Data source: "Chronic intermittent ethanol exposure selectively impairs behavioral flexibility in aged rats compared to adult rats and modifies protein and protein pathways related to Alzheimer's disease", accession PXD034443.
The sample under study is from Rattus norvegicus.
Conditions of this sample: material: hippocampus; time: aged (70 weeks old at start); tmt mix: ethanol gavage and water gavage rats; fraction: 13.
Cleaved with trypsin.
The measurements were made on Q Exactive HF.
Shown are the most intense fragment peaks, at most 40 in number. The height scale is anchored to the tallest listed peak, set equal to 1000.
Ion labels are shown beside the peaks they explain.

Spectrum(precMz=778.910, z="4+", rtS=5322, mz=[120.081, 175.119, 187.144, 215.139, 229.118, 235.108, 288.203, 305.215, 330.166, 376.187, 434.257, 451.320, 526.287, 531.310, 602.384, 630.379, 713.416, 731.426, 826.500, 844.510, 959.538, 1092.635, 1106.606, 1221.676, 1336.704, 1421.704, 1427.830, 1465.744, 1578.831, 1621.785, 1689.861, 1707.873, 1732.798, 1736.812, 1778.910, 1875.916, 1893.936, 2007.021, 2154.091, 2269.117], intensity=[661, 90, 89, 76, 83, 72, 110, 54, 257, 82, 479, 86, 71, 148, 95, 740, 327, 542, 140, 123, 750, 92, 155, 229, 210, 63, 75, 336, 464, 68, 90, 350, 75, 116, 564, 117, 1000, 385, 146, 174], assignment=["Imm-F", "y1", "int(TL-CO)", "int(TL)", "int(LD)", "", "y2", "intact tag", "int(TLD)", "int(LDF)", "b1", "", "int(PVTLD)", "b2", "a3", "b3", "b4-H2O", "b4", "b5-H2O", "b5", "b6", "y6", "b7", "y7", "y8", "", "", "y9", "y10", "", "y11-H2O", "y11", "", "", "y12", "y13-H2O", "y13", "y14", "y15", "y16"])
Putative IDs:
1. (+304.21)-EPVTLDFLDAELEDENK(+304.21)EEIR	99%
PTMs: a TMTpro tag on the N-terminus and a TMTpro tag on K17
Monoisotopic mass: 3111.6109 Da
Bonds covered: 17 of 20
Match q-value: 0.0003
Organism: Rattus norvegicus
Observed mass: 3111.611 Da
Order taken from the database: N16-E19